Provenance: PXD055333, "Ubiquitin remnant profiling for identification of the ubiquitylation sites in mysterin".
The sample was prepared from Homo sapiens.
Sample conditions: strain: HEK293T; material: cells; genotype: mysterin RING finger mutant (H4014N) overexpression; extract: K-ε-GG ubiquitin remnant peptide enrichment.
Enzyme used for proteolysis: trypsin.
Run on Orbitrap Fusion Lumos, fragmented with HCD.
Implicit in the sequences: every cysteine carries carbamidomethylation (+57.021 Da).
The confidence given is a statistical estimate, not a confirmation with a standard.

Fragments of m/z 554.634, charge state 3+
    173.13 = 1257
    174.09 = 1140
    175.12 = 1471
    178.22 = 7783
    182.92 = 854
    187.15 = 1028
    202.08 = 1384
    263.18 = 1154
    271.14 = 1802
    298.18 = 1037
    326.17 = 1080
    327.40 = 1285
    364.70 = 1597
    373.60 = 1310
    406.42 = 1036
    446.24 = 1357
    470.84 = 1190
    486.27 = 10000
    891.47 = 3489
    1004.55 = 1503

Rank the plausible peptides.
  NSLETLLYK(gg)PVDR, probability 99%

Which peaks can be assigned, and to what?
174.09  a2+
175.12  y1+
202.08  b2+
364.70  y5++
446.24  y6++
486.27  y4+
891.47  y6+
1004.55  y7+

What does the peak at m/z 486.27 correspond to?
m/z 486.27 corresponds to y4+, i.e. the last 4 residues (PVDR), charge 1+.

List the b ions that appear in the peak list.
b2.

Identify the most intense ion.
m/z 486.27 is labelled y4+, which refers to the last 4 residues (PVDR), charge 1+.